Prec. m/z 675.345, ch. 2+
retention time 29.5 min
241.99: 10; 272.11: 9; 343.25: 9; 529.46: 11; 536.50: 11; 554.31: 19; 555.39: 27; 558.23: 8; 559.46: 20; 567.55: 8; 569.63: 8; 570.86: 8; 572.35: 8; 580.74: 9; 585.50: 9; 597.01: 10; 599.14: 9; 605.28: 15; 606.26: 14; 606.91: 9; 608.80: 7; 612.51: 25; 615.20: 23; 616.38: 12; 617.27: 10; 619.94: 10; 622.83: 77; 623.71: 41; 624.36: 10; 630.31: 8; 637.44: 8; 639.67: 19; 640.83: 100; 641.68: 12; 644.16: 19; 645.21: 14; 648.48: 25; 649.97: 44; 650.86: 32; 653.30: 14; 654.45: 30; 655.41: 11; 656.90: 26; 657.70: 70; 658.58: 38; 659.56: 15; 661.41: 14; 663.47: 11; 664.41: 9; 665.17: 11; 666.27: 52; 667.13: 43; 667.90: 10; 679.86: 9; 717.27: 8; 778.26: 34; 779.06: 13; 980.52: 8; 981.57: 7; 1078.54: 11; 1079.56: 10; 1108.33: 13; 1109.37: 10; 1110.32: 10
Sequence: [+57.0215]-ALQTTYGTNAPR
Estimated confidence: unlikely
Other contenders: none close
Fragment assignments: b2+ at 241.99, y2+ at 272.11, y3+ at 343.25, b5-H2O+ at 554.31, y5+ at 558.23, b5+ at 572.35, y6+ at 615.20, y6+ iso1 at 616.38, prec-H2O++ at 666.27, b6-H2O+ at 717.27, y7+ at 778.26, y7+ iso1 at 779.06, y9+ at 980.52, b10+ at 1078.54

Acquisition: Sample conditions: material: liver. The enzyme used for digestion was trypsin. Fragmentation was carried out by CID. Fragment tolerance: 0.5 m/z.